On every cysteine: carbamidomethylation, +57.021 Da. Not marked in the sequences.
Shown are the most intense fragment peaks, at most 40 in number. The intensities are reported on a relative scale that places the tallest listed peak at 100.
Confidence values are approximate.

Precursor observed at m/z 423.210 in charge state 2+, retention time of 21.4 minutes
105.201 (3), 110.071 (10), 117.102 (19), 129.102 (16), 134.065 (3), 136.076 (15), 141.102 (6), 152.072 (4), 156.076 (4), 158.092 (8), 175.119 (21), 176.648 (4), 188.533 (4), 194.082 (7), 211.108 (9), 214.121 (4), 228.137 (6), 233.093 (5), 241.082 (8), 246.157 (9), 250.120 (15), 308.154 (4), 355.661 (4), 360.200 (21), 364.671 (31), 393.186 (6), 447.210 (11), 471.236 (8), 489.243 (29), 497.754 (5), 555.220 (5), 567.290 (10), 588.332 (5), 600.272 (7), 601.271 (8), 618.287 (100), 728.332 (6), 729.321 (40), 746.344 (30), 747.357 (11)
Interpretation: VQEENAR
Certainty: 0.99
Modifications: none
Chemical formula: C33H56N12O14
Monoisotopic mass: 844.4039 Da
Intensity explained: 62%
Source protein: Transport and Golgi organization protein 1 homolog (MIA3, Q5JRA6)
Position in protein: 1349-1355
Organism: Homo sapiens
Observed mass: 844.405 Da
Fragment matches: y(1)-NH3 = 158.09 | y(1) = 175.12 | b(2)-NH3 = 211.11 | b(2) = 228.14 | y(2) = 246.16 | y(3) = 360.20 | y(6)-H2O++ = 364.67 | y(4)-H2O = 471.24 | y(4) = 489.24 | b(5) = 600.27 | y(5) = 618.29 | y(6)-H2O = 728.33 | y(6)-NH3 = 729.32 | y(6) = 746.34

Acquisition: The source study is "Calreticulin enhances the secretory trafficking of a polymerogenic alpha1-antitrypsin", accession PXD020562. Species of origin: Homo sapiens. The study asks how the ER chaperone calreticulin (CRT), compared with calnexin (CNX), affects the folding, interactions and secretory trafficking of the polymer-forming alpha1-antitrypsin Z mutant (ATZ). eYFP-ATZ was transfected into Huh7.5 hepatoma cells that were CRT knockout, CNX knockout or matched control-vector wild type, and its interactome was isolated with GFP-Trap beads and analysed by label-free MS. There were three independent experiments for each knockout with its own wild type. The sample: strain: Huh7.5; material: hepatoma cells; treatment: transfected with eYFP-ATZ; extract: GFP-Trap pull-down of eYFP-ATZ. Digestion of the proteins employed trypsin. The fragments were produced by HCD.